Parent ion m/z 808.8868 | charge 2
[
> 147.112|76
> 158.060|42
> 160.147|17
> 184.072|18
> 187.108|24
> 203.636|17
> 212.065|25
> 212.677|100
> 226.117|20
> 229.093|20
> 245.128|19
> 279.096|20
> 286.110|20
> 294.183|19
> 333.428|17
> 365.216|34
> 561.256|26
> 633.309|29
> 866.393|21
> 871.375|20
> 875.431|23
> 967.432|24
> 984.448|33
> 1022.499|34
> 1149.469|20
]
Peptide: NNGTAHFLEHMAFK (confidence 99%)
Modifications: none
Theoretical neutral mass: 1615.7565 Da
Error: +1.5 ppm
Cleavages seen: 9 of 13
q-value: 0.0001
Protein: Mitochondrial-processing peptidase subunit beta (PMPCB, O75439)
Position in protein: 96-109
Organism: Homo sapiens
Neutral mass: 1615.759 Da
Peak identities:
y1: 147.11
y2: 294.18
y3: 365.22
y5: 633.31
y7: 875.43
y8: 1022.50
b2: 229.09
b3: 286.11
b9: 984.45
b10++: 561.26
b2-NH3: 212.07
b9-NH3: 967.43

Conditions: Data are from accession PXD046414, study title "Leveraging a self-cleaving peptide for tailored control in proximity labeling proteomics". The sample is from Homo sapiens. Experimental condition: material: cells; extract: streptavidin pull-down of biotinylated proteins. Protein cleavage by trypsin. Source instrument: Q Exactive HF. Charge deconvolution was applied to those fragments whose charge was readable.